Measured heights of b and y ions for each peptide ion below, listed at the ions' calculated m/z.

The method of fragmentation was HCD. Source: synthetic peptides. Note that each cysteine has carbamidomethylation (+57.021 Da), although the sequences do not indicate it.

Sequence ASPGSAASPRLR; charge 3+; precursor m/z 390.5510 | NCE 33
159.076;90 "b2"
175.119;110 "y1"
271.182;10 "y4^2+"
288.203;10 "y2"
313.151;20 "b4"
314.698;10 "y5^2+"
350.217;40 "y6^2+"
385.735;60 "y7^2+"
429.251;220 "y8^2+"
457.762;999 "y9^2+"
506.288;350 "y10^2+"
541.357;30 "y4"
549.804;10 "y11^2+"
628.389;20 "y5"
699.426;20 "y6"
770.463;10 "y7"
914.517;20 "y9"

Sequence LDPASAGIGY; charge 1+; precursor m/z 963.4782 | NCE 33
239.103;150 "y2"
326.171;90 "b3"
397.208;120 "b4"
409.208;60 "y4"
480.245;100 "y5"
484.240;210 "b5"
555.277;230 "b6"
567.277;80 "y6"
612.299;999 "b7"
725.383;410 "b8"
735.367;380 "y8"

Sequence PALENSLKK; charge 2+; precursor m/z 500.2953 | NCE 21
147.113;539 "y1"
169.097;739 "b2"
275.208;80 "y2"
282.181;140 "b3"
411.224;110 "b4"
451.769;100 "y8^2+"
589.367;120 "y5"
718.409;290 "y6"
725.383;100 "b7"
831.493;999 "y7"
853.478;539 "b8"
902.531;529 "y8"

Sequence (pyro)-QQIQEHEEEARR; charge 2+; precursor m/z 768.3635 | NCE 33
175.119;999 "y1"
240.098;230 "b2"
331.220;40 "y2"
353.182;270 "b3"
402.257;260 "y3"
463.726;929 "y7^2+"
481.241;110 "b4"
528.247;140 "y8^2+"
531.300;180 "y4"
592.276;160 "y9^2+"
610.283;80 "b5"
648.818;140 "y10^2+"
660.342;180 "y5"
681.308;70 "b11^2+"
747.342;410 "b6"
789.385;110 "y6"
876.385;200 "b7"
926.444;90 "y7"
1005.427;150 "b8"
1055.486;40 "y8"
1134.470;140 "b9"
1183.545;20 "y9"
1205.507;40 "b10"
1361.608;200 "b11"

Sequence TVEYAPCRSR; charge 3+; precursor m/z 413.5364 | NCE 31
175.119;50 "y1"
201.123;120 "b2"
262.151;20 "y2"
330.166;40 "b3"
338.171;140 "y5^2+"
373.690;100 "y6^2+"
455.222;370 "y7^2+"
519.743;999 "y8^2+"
569.277;120 "y9^2+"
675.336;50 "y5"
746.373;20 "y6"